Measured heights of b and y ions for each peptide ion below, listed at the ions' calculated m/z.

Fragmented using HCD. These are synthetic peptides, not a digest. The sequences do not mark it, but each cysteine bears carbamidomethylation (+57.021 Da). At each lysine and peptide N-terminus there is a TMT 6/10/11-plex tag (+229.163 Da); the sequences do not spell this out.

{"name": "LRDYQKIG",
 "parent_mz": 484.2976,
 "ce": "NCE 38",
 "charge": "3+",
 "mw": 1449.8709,
 "moz": [189.123, 250.181, 307.695, 343.254, 389.226, 453.256, 499.355, 546.381, 554.819, 614.382, 631.885, 674.440, 777.446, 837.503, 905.504, 952.530],
 "I": [2236, 2236, 10000, 1578, 789, 2236, 395, 6187, 2500, 1974, 921, 1578, 1184, 2236, 1842, 789],
 "ion": ["y2", "b2^2", "b3^2", "b1", "b4^2", "b5^2", "b2", "y3", "y7^2", "b3", "b6^2", "y4", "b4", "y5", "b5", "y6"]}

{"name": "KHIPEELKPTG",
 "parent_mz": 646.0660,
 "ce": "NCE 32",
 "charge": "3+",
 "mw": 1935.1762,
 "moz": [177.087, 274.140, 294.218, 362.747, 419.289, 467.816, 532.337, 550.313, 587.428, 596.858, 631.398, 653.400, 724.487, 744.482, 832.029, 837.571, 873.524, 1002.567, 1099.620, 1212.704],
 "I": [100, 1300, 800, 8799, 10000, 200, 600, 600, 800, 700, 1200, 500, 1400, 500, 400, 1000, 500, 200, 3501, 100],
 "ion": ["y2", "y3", "b1^2", "b2^2", "b3^2", "b4^2", "b5^2", "y8^2", "b1", "b6^2", "y4", "b7^2", "b2", "y5", "b8^2", "b3", "y6", "y7", "y8", "y9"]}

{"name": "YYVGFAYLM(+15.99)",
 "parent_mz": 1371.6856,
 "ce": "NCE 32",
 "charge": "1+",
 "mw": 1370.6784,
 "moz": [166.053, 279.137, 393.234, 442.201, 556.297, 655.365, 712.387, 859.455, 930.492, 1093.556, 1206.640],
 "I": [400, 600, 5098, 300, 9902, 7402, 7002, 8799, 10000, 5898, 2300],
 "ion": ["y1", "y2", "b1", "y3", "b2", "b3", "b4", "b5", "b6", "b7", "b8"]}